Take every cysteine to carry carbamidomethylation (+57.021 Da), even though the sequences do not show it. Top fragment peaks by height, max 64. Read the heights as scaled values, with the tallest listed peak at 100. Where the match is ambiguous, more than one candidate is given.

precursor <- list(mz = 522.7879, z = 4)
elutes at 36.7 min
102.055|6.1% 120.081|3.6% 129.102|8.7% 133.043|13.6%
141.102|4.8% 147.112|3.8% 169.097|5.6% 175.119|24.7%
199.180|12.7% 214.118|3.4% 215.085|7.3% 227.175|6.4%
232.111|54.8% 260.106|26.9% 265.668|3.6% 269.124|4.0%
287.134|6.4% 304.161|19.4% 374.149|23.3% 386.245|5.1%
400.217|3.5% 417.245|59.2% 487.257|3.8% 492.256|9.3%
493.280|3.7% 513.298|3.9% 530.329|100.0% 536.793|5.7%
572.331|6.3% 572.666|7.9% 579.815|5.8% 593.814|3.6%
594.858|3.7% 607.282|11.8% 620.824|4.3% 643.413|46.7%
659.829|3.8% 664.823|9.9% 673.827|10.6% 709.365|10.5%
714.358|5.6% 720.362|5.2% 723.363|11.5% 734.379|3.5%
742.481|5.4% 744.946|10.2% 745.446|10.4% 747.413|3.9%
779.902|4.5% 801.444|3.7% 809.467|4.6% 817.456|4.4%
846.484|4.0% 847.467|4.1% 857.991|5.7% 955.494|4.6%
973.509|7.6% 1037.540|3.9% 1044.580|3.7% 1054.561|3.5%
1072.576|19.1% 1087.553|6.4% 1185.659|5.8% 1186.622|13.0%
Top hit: CVNPETKRPYTVILIER
Certainty: 0.99
Modifications: only the fixed ones | Formula: C92H154N26O27S | Calculated monoisotopic mass: 2087.1197 Da | Share of listed intensity explained: 71% | Cleavages seen: 10 of 16 | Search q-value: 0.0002 | Precursor neutral mass: 2087.122 Da
Fragment matches:
102.055|6.1% [immonium E] 120.081|3.6% [none] 129.102|8.7% [none] 133.043|13.6% [a_1]
141.102|4.8% [none] 147.112|3.8% [none] 169.097|5.6% [none] 175.119|24.7% [y_1]
199.180|12.7% [internal-IL-28] 214.118|3.4% [internal-VN] 215.085|7.3% [none] 227.175|6.4% [internal-IL]
232.111|54.8% [a_2] 260.106|26.9% [b_2] 265.668|3.6% [y_4^2+] 269.124|4.0% [none]
287.134|6.4% [y_2-17] 304.161|19.4% [y_2] 374.149|23.3% [b_3] 386.245|5.1% [none]
400.217|3.5% [y_3-17] 417.245|59.2% [y_3] 487.257|3.8% [none] 492.256|9.3% [none]
493.280|3.7% [none] 513.298|3.9% [y_4-17] 530.329|100.0% [y_4] 536.793|5.7% [none]
572.331|6.3% [y_14^3+] 572.666|7.9% [y_14^3+ M+1] 579.815|5.8% [none] 593.814|3.6% [none]
594.858|3.7% [none] 607.282|11.8% [none] 620.824|4.3% [none] 643.413|46.7% [y_5]
659.829|3.8% [none] 664.823|9.9% [b_11-18^2+] 673.827|10.6% [b_11^2+] 709.365|10.5% [none]
714.358|5.6% [b_12-18^2+] 720.362|5.2% [none] 723.363|11.5% [b_12^2+] 734.379|3.5% [none]
742.481|5.4% [y_6] 744.946|10.2% [y_12^2+] 745.446|10.4% [y_12^2+ M+1] 747.413|3.9% [none]
779.902|4.5% [b_13^2+] 801.444|3.7% [none] 809.467|4.6% [y_13^2+] 817.456|4.4% [none]
846.484|4.0% [none] 847.467|4.1% [none] 857.991|5.7% [y_14^2+] 955.494|4.6% [none]
973.509|7.6% [none] 1037.540|3.9% [none] 1044.580|3.7% [none] 1054.561|3.5% [none]
1072.576|19.1% [none] 1087.553|6.4% [none] 1185.659|5.8% [none] 1186.622|13.0% [none]

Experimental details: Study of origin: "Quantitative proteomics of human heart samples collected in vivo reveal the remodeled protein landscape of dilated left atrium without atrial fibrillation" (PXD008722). Taxonomy: Homo sapiens. The sample: material: right atrium biopsy; clinical group: mitral valve regurgitation; fraction: 1. enzyme=trypsin. The fragmentation method was HCD, and the measurements were made on Q Exactive.